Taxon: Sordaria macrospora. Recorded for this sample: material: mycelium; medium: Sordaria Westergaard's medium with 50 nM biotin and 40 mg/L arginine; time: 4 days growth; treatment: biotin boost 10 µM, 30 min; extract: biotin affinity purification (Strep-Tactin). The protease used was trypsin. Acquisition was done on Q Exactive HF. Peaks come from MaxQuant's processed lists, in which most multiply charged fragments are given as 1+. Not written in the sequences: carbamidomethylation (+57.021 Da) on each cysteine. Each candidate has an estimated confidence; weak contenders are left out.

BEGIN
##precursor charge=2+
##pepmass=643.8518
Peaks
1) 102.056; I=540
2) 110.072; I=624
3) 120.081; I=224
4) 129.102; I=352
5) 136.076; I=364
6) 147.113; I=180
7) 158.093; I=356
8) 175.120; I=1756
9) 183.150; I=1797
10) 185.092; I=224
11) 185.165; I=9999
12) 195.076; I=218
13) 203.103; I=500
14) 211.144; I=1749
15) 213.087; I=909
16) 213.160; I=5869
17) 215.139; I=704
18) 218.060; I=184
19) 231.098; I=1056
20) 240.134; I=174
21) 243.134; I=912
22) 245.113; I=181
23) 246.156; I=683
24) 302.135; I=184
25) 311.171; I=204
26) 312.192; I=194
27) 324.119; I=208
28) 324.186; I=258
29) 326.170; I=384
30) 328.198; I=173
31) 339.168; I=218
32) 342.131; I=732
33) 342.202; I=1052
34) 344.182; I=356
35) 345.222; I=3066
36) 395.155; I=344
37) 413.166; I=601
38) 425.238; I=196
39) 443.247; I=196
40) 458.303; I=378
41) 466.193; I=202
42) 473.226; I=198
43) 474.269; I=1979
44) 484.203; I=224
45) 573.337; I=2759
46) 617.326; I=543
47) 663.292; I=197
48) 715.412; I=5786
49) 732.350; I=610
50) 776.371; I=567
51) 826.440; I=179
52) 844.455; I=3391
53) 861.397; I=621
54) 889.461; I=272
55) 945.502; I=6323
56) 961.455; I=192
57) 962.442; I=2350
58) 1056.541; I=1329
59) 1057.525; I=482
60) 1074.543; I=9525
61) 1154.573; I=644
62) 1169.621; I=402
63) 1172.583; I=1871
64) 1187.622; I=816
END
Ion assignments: 175.120 y1 | 345.222 y3 | 474.269 y4 | 573.337 y5 | 715.412 y7 | 844.455 y8 | 945.502 y9 | 1074.543 y10 | 1187.622 y11 | 213.160 b2 | 342.202 b3 | 443.247 b4 | 158.093 y1-NH3 | 328.198 y3-NH3 | 826.440 y8-H2O | 1056.541 y10-H2O | 1057.525 y10-NH3 | 1169.621 y11-H2O | 425.238 b4-H2O | 185.165 a2 | 203.103 internal ET-CO | 213.087 internal ET-H2O | 215.139 internal LE-CO | 231.098 internal ET | 243.134 internal LE | 302.135 internal TEA | 326.170 internal LET-H2O | 344.182 internal LET | 473.226 internal LETE | 102.056 immonium E
What it could be:
- VLETEAAVEGLR: firm, 99%
Modified residues: none
Molecular formula: C55H95N15O20
Precursor error: +1.0 ppm
Matched intensity: 77%
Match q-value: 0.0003
Protein: BCAS2 protein (SMACR_03234, A0A8S8ZWN6)
Organism: Sordaria macrospora
Neutral mass: 1285.689 Da
Residues whose order the peaks leave open: G10-L11